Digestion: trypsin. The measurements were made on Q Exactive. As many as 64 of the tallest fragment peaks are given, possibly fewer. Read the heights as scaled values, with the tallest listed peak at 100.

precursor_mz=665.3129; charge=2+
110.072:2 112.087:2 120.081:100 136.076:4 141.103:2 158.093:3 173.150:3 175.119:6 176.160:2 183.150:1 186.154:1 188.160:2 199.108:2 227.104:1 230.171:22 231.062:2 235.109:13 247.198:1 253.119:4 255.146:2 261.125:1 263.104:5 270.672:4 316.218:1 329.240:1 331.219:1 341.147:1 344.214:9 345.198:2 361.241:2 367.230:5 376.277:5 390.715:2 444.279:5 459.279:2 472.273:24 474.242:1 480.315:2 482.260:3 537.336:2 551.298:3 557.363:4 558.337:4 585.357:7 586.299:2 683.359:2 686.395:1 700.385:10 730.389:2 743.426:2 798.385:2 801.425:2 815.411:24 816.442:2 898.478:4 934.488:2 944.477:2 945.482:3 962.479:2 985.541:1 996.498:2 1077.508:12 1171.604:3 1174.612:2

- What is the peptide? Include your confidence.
  (tmt)-NQIDDFDFS (secure)

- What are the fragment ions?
  253.119 = y2, 344.214 = b1, 472.273 = b2, 585.357 = b3, 700.385 = b4, 815.411 = b5, 962.479 = b6, 1077.508 = b7, 235.109 = y2-H2O, 683.359 = b4-NH3, 798.385 = b5-NH3, 944.477 = b6-H2O, 316.218 = a1, 444.279 = a2, 557.363 = a3, 934.488 = a6, 231.062 = internal-DD, 263.104 = internal-DF, 120.081 = F immonium, 230.171 = whole tag

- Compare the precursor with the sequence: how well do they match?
  theoretical_mz=665.3117; error=+1.9 ppm.

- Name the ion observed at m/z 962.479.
  m/z 962.479 is labelled b6, which refers to the first 6 residues (NQIDDF), charge 1+.